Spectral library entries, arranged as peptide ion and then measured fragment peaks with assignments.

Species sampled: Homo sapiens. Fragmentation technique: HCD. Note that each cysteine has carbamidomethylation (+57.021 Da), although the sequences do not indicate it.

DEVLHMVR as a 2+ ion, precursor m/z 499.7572
110.072	205	imm. H
111.044	17	?
112.087	11	imm. R-NH3
120.081	174	?
129.054	21	?
129.102	197	?
130.086	52	?
136.076	131	?
147.064	18	?
147.112	83	?
157.134	22	?
158.092	13	y1-NH3
159.113	131	?
173.092	12	?
175.119	299	y1
181.061	85	?
183.113	22	?
183.149	56	?
185.055	16	?
185.165	94	internal-VL-CO
186.089	11	?
187.107	21	?
187.144	66	?
199.072	57	?
199.181	27	?
201.123	97	internal-EV-CO
207.113	26	?
211.143	18	?
213.160	25	internal-VL
215.139	19	?
217.082	395	a2
223.156	16	internal-LH-CO
225.098	16	?
229.118	25	internal-EV
233.164	12	?
234.122	14	?
235.107	20	?
244.165	18	?
245.077	999	b2
247.144	16	?
251.150	77	internal-LH
252.157	12	?
257.160	18	y2-NH3
269.107	64	internal-HM
270.145	13	?
271.647	375	y4++
272.175	22	?
273.029	21	?
274.187	86	y2
279.098	20	?
303.178	25	?
310.669	15	?
311.170	16	?
316.151	31	a3
328.189	230	y5++
344.145	254	b3
350.167	18	?
350.216	28	?
358.607	12	?
365.218	27	?
377.722	140	y6++
378.156	21	?
382.190	25	internal-LHM
388.205	13	y3-NH3
404.958	17	?
405.228	369	y3
407.226	20	?
432.219	16	?
433.238	64	y7-H2O++
442.244	26	y7++
454.266	22	?
460.248	17	?
481.255	18	internal-VLHM
481.815	18	?
491.241	15	parent-NH3++
491.761	17	?
503.257	27	?
525.262	83	y4-NH3
542.287	935	y4
543.777	18	?
564.763	14	?
566.291	28	a5
581.291	18	?
594.287	56	b5
596.350	24	?
604.781	14	?
605.320	16	?
638.346	23	y5-NH3
650.312	22	?
655.371	754	y5
657.367	79	?
665.350	17	?
714.421	18	?
731.356	28	?
754.440	321	y6
773.398	21	?
775.410	17	?
782.396	15	?
799.411	26	?
1005.642	19	?
Posterior probability: 99%

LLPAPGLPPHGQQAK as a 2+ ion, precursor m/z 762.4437
110.073	12	imm. H
129.103	13	y1-H2O
141.103	107	internal-PA-CO
155.083	113	internal-PG
157.098	11	?
169.085	10	?
169.099	197	internal-PA
175.121	15	?
185.093	15	?
199.182	145	a2
218.151	14	y2
227.177	135	b2
229.094	10	?
240.173	50	?
268.168	194	internal-PGL
282.184	64	internal-LPA
284.011	11	?
289.164	74	?
311.210	11	?
313.025	11	?
323.174	77	internal-PAPG
324.231	85	b3
334.680	11	?
337.224	10	?
339.206	15	internal-APGL
340.128	12	?
341.112	11	?
365.221	18	internal-PGLP
367.274	16	a4
381.253	30	?
394.175	15	?
395.269	17	b4
408.263	116	?
412.185	16	?
431.734	241	y8++
436.259	231	internal-PAPGL
451.204	10	?
453.210	13	?
454.203	11	?
466.344	13	?
475.233	16	?
488.275	12	y9++
494.337	11	?
513.318	32	?
521.348	15	a6
531.292	66	y5
533.307	10	?
549.346	28	b6
556.305	14	?
556.800	14	y11-NH3++
558.819	18	?
565.314	975	y11++
576.827	139	?
587.817	30	?
599.338	12	internal-PGLPPH
600.836	66	y12++
634.430	15	a7
649.359	284	y13++
662.427	39	b7
668.352	80	y6
705.906	12	y14++
706.407	30	?
723.460	143	?
734.361	30	?
752.332	29	?
752.834	31	?
765.407	91	y7
767.426	13	?
792.319	39	?
824.502	31	?
844.449	36	?
845.442	34	y8-NH3
862.460	999	y8
968.567	34	?
975.546	44	y9
979.403	32	?
980.397	36	?
982.402	17	?
1032.570	48	y10
1050.444	16	?
1051.443	39	?
1055.590	35	?
1111.607	10	?
1112.605	12	?
1129.621	457	y11
1153.634	11	?
1200.659	44	y12
1275.927	10	?
1297.712	110	y13
Posterior probability: 99%

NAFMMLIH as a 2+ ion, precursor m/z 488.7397
110.072	245	imm. H
113.071	104	?
115.050	41	?
120.081	459	imm. F
129.102	14	?
141.066	291	?
156.077	999	y1
158.092	848	a2
168.077	11	b2-H2O
169.061	29	b2-NH3
175.119	29	?
186.087	391	b2
191.118	74	internal-AF-CO
199.181	26	?
201.123	12	?
203.118	81	?
217.137	36	internal-ML-CO
219.113	35	internal-AF
229.097	64	?
235.094	29	internal-MM-CO
239.088	11	?
245.132	60	internal-ML
251.121	116	internal-FM-CO
251.150	58	y2-H2O
257.064	32	?
257.093	41	?
263.087	163	internal-MM
269.161	421	y2
271.108	57	?
274.118	123	?
279.116	192	internal-FM
279.144	16	?
288.133	55	?
299.102	52	?
315.145	58	b3-H2O
316.129	84	b3-NH3
333.156	287	b3
350.151	11	internal-AFM
358.217	29	internal-MLI
360.138	24	?
365.136	35	?
374.241	11	?
376.173	234	internal-MML
378.149	34	?
382.244	177	y3
392.192	50	?
401.193	25	?
410.156	291	internal-FMM
427.234	62	?
436.710	60	?
461.260	28	?
471.714	56	?
472.221	10	?
477.240	65	?
478.236	13	?
481.196	14	internal-AFMM
491.179	46	?
495.243	63	?
505.284	24	?
509.190	23	?
513.285	335	y4
523.240	169	internal-FMML
525.239	11	?
561.185	29	?
562.869	13	?
576.313	13	?
594.279	14	?
604.264	40	?
608.329	30	?
622.274	11	?
626.316	12	?
630.334	27	?
636.327	40	?
644.326	334	y5
678.358	14	?
717.347	13	?
777.418	23	?
778.440	11	?
791.393	232	y6
862.428	25	y7
872.415	68	?
Posterior probability: 99%

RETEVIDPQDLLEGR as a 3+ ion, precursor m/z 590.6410
110.071	115	?
112.087	18	imm. R-NH3
114.066	21	?
115.086	180	?
116.070	54	?
120.081	329	?
127.086	20	?
129.066	15	?
129.102	197	?
130.065	75	?
130.086	48	?
131.070	25	?
132.080	13	?
133.042	14	?
133.086	510	?
136.075	175	?
147.112	68	?
155.081	28	?
156.076	14	?
158.092	22	y1-NH3
159.091	350	?
159.112	19	?
166.086	162	?
173.128	62	?
175.097	13	?
175.119	122	y1
177.112	130	?
181.096	13	y3++
183.112	16	?
185.092	56	internal-DP-CO
185.165	13	?
187.085	18	?
195.076	18	?
198.123	58	internal-PQ-CO
199.180	19	?
201.123	84	internal-EV-CO
213.086	74	internal-DP
214.143	21	?
215.114	15	y2-NH3
225.280	23	?
225.299	24	?
226.118	277	internal-PQ
229.117	147	internal-EV
230.114	23	?
230.149	20	?
232.140	286	y2
244.092	58	internal-QD
324.119	18	?
335.138	92	?
341.145	295	internal-DPQ
341.183	24	?
359.192	14	?
361.183	165	y3
363.186	18	?
377.263	50	?
387.198	18	b3
394.222	17	?
406.711	52	y7-H2O++
425.735	21	?
430.171	24	?
447.346	15	?
454.233	28	?
455.732	124	y8-NH3++
456.170	71	internal-DPQD
464.248	509	y8++
474.266	336	y4
488.242	22	a4
499.217	16	b4-NH3
516.241	322	b4
526.257	16	b9-NH3++
540.262	58	?
547.210	17	?
577.701	23	?
587.356	265	y5
588.347	62	?
592.280	17	b10++
597.305	19	?
601.244	14	?
605.790	18	?
615.309	659	b5
655.321	19	?
656.305	15	?
673.316	19	?
700.398	129	a6
702.377	567	y6
728.392	279	b6
732.767	17	?
745.418	24	?
761.361	18	?
771.430	71	?
779.022	74	?
813.408	110	y7-NH3
826.395	50	b7-NH3
830.433	181	y7
843.419	999	b7
849.326	18	?
927.488	403	y8
1042.515	68	y9
1183.551	24	b10
1210.566	14	?
Posterior probability: 99%

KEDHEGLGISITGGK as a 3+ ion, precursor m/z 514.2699
110.072	292	imm. H
129.103	596	y1-H2O
130.086	100	y1-NH3
136.076	55	?
142.938	35	?
142.948	73	?
143.118	279	?
147.113	102	y1
156.078	40	?
164.921	324	?
173.128	215	internal-IS-CO
187.071	60	internal-EG
197.128	129	?
201.123	87	internal-IS
202.394	44	?
204.135	268	y2
226.119	55	?
233.108	68	?
240.135	61	b2-H2O
254.148	52	?
261.156	435	y3
294.951	123	?
320.140	76	b5++
340.138	96	b6-NH3++
348.651	120	b6++
362.205	716	y4
382.683	130	?
391.197	269	?
414.704	88	?
417.710	198	?
425.695	242	?
432.722	76	?
475.289	279	y5
510.233	240	b4
542.285	65	?
562.320	999	y6
675.404	87	y7
696.292	92	b6
725.375	76	?
732.428	577	y8
831.750	76	?
837.411	90	?
842.445	84	?
845.533	85	?
864.492	135	?
866.401	216	b8
902.529	94	y10
1220.751	77	?
Posterior probability: 99%